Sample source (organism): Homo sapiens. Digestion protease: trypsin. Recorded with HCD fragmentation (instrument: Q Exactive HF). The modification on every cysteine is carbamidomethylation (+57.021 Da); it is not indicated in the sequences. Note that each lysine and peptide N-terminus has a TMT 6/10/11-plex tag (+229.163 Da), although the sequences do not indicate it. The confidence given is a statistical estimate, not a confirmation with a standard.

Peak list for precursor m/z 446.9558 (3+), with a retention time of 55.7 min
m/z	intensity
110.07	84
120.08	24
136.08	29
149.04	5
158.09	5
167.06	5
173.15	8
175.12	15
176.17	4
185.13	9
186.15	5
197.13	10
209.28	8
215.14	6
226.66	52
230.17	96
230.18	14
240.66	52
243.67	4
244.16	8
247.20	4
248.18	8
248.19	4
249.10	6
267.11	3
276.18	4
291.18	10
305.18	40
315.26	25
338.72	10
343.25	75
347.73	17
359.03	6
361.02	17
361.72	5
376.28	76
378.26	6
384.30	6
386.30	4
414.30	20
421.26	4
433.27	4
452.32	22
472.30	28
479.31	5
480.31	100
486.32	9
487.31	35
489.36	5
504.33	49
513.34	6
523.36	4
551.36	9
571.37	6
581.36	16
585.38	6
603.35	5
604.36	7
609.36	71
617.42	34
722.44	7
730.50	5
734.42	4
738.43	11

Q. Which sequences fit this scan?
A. LHEILQK
Estimated confidence: 0.99

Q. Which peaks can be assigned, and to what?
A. y1 376.28, y2 504.33, y3 617.42, y4 730.50, b1 343.25, b2 480.31, b2++ 240.66, b3 609.36, b3++ 305.18, b4 722.44, b4++ 361.72, y2-H2O 486.32, y2-NH3 487.31, y2-NH3++ 244.16, a1 315.26, a2 452.32, a3 581.36, internal-HE-H2O 249.10, internal-HE 267.11, imm. H 110.07, whole tag 230.17

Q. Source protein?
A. Inositol hexakisphosphate and diphosphoinositol-pentakisphosphate kinase 2 (PPIP5K2, O43314), residues 623 to 629.

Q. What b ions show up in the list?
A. b1, b2, b3 and b4.

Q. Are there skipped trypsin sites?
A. None were missed.

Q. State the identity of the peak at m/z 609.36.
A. That peak, m/z 609.36, is b3: the first 3 residues (LHE), charge 1+.